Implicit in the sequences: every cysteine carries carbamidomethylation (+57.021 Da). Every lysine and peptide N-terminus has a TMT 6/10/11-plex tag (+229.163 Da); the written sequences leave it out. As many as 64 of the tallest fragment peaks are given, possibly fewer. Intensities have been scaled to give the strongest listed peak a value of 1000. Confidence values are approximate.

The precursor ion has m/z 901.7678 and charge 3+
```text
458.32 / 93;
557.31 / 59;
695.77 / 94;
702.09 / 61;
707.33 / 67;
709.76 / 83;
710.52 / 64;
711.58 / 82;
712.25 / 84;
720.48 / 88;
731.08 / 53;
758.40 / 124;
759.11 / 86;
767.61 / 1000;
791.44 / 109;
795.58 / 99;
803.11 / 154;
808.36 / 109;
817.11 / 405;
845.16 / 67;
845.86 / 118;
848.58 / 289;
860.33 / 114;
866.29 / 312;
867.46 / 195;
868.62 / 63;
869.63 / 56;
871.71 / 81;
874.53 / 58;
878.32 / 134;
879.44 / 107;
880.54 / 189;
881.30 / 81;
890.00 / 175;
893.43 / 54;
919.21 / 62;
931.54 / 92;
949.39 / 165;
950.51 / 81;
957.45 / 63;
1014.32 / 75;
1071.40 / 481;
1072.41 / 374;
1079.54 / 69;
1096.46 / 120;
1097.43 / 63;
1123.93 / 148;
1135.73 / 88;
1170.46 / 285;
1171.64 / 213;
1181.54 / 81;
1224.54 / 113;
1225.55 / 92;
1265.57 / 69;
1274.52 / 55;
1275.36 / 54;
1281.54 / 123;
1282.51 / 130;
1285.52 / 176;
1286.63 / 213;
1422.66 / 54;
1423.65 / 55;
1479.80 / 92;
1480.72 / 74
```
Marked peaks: 707.33 = y6, 1014.32 = y8, 1071.40 = y9, 1170.46 = y10, 1285.52 = y11, 1422.66 = y12, 712.25 = y12²⁺, 1123.93 = y20²⁺, 458.32 = b2, 557.31 = b3, 791.44 = b5, 949.39 = b7, 1096.46 = b8, 1224.54 = b9, 1281.54 = b10, 709.76 = b11²⁺, 767.61 = b12²⁺, 817.11 = b13²⁺, 845.86 = b14²⁺, 1135.73 = b18²⁺, 860.33 = b6-H2O, 758.40 = b12-H2O²⁺, 808.36 = b13-NH3²⁺ or b13-H2O²⁺, 878.32 = b6 or y15²⁺, 950.51 = b7+i, 1072.41 = y9+i, 1097.43 = b8+i, 1171.64 = y10+i, 1225.55 = b9+i, 1423.65 = y12+i
Top hit: LDVYASAFQGHDVGFCCLGTTR (firm, 99%)
Modified residues: only the fixed ones | Molecular formula: C115[13C]4H180N31[15N]O36S2 | Calculated mass: 2702.2784 Da | Precursor mass error: +1.2 ppm | Bond coverage: 13 of 21 | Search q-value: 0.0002 | Protein match: Protein HTATIP2 (Htatip2, Q9Z2G9) | Location: 75-96 | Species: Mus musculus | Measured neutral mass: 2702.282 Da

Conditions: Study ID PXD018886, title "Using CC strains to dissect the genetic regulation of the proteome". Derived from Mus musculus. Liver proteomes from male and female mice of 58 Collaborative Cross inbred strains were profiled to study genetic and sex regulation of protein abundance and map protein QTLs. Samples were multiplexed in twelve TMT11plex sets with a pooled reference channel, each fractionated before LC-MS/MS. Sample conditions: material: liver; strain: Collaborative Cross inbred strains (mixed); mixed: 10 Collaborative Cross mice of both sexes plus pooled reference channel. The protein sample was treated with trypsin for digestion. Data were collected with CID fragmentation on Orbitrap Fusion Lumos. Fragments were measured at unit resolution, so match them within 0.5 m/z.